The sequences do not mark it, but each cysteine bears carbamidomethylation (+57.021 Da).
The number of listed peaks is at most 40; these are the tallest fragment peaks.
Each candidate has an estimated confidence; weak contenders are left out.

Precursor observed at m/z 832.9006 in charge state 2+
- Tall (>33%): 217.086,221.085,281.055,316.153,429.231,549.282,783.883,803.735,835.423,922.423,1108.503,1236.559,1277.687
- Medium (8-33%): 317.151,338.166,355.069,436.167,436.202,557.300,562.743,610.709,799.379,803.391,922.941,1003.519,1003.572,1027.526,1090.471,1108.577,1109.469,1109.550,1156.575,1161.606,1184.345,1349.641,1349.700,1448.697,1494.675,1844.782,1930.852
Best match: SEVLQGESSQAITCR (confidence 99%)
Molecular formula: C66H113N21O27S | Theoretical neutral mass: 1663.7835 Da | Residues whose order the peaks leave open: S1-E2, G6-E7, S9-A11, T13-R15
Ions assigned:
- 316.153: b3
- 429.231: b4
- 436.202: y3
- 549.282: y4
- 557.300: b5
- 835.423: y7
- 922.423: y8
- 1108.503: y10
- 1236.559: y11
- 1349.641: y12
- 1448.697: y13

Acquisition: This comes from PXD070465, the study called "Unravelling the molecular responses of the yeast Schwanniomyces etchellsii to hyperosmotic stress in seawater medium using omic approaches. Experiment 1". Proteolysis: trypsin. The data come from TripleTOF 6600+.